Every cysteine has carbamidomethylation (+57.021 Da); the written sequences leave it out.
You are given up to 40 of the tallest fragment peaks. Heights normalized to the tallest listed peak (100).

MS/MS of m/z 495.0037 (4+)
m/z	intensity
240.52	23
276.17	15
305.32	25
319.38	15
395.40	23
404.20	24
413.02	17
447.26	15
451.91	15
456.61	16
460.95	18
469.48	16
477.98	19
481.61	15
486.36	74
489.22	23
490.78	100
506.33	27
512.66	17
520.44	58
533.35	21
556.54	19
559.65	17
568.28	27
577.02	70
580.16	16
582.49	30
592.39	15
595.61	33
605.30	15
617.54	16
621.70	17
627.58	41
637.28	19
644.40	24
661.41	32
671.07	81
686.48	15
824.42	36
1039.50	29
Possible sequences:
* HKELESTLSQYQKEEK, probability 99%
Modified residues: none; Precursor error: +0.3 ppm; Matched intensity: 41%; Backbone bonds with an ion: 8 of 15; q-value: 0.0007; Protein: Myomesin-1 isoform X1 (MYOM1, A0ABM5GB75); Position in protein: 19-34; Neutral mass: 1975.986 Da; Residues whose order the peaks leave open: H1-E5, S9-Q10, K13-E14, E15-K16
Marked peaks: 276.17 y2; 533.35 y4; 661.41 y5; 824.42 y6; 1039.50 y8; 520.44 y8++; 577.02 y9++; 627.58 y10++; 671.07 y11++; 637.28 b5; 319.38 b5++; 644.40 y5-NH3; 460.95 b8-H2O++

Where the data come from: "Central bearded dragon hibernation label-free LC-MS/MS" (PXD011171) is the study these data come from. Organism: Pogona vitticeps. Digestion was done with trypsin. For these measurements the instrument was Orbitrap Fusion Lumos. Fragment masses are of low resolution, good to about 0.5 m/z.